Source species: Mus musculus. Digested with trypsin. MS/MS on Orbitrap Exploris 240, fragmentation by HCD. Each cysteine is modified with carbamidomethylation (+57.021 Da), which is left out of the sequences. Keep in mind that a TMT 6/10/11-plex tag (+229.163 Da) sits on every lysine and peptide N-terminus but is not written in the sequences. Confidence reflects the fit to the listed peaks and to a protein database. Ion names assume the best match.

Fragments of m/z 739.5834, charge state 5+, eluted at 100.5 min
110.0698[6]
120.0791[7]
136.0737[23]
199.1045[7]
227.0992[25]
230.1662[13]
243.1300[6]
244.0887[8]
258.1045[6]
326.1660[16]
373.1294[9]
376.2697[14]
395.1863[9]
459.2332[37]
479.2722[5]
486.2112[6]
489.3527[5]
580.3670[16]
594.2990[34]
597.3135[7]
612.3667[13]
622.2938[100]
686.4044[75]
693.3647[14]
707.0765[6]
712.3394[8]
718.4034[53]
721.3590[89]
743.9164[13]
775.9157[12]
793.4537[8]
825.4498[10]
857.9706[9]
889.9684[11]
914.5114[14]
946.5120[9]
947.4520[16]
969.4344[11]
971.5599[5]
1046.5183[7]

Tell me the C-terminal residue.
Lysine, i.e. K.

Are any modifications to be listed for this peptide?
Reportable modification: yes; oxidation on M24.

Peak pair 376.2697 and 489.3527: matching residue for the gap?
The peaks are 113.0830 apart, matching leucine or isoleucine (L/I) with residue mass 113.0841.

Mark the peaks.
376.2697 -> y(1) +K; 489.3527 -> y(2) +L; 612.3667 -> y(6)^2+; 718.4034 -> y(8)^2+ +PD; 479.2722 -> y(8)^3+; 775.9157 -> y(9)^2+ +D; 825.4498 -> y(10)^2+ +V; 889.9684 -> y(11)^2+ +E; 946.5120 -> y(12)^2+ +I; 459.2332 -> b(2) +DN; 622.2938 -> b(3) +Y; 721.3590 -> b(4) +V; 947.4520 -> b(6) +PE; 1046.5183 -> b(7) +V; 580.3670 -> y(6)-CH4SO^2+; 686.4044 -> y(8)-CH4SO^2+; 743.9164 -> y(9)-CH4SO^2+; 793.4537 -> y(10)-CH4SO^2+; 857.9706 -> y(11)-CH4SO^2+; 914.5114 -> y(12)-CH4SO^2+; 594.2990 -> a(3); 693.3647 -> a(4); 199.1045 -> internal-PE-CO; 227.0992 -> internal-PE; 243.1300 -> internal-EI; 244.0887 -> internal-DQ; 258.1045 -> internal-QE; 326.1660 -> internal-VPE; 373.1294 -> internal-DQE; 486.2112 -> internal-LDQE; 597.3135 -> internal-PEVSAL; 136.0737 -> Y immonium; 230.1662 -> cleaved tag

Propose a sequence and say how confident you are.
DNYVPEVSALDQEIIEVDPDTKEM[Oxidation]LK - 0.99